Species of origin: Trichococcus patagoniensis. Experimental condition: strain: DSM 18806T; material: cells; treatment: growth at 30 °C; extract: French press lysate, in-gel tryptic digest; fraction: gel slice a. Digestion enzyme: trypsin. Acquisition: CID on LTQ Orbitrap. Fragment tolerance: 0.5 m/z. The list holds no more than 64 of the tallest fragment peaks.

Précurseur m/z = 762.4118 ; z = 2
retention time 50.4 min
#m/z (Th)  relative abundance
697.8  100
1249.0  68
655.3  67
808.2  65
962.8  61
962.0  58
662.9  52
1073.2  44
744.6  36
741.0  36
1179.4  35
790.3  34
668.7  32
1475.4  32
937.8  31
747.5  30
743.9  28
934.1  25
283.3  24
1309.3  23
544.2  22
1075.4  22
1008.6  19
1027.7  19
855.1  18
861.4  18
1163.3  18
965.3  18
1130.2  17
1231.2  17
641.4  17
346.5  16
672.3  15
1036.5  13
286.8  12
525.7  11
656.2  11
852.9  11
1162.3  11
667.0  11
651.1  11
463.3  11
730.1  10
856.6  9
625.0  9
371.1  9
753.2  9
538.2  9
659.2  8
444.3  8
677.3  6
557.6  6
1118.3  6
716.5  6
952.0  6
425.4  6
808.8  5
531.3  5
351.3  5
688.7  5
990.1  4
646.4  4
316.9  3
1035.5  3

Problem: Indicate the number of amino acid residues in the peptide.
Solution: It has 15 residues.

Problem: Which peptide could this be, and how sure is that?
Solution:
- TIFSLDMGSLIAGAK (99%)

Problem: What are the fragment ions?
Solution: 538.2 y11(2+); 544.2 b5-18; 646.4 y13-18(2+); 655.3 y13(2+); 659.2 y7 or b6-18; 677.3 b6; 716.5 y8; 753.2 precursor-18(2+); 790.3 b7-18; 808.2 b7; 1075.4 y11; 1162.3 y12; 1309.3 y13

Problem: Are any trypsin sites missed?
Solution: None present.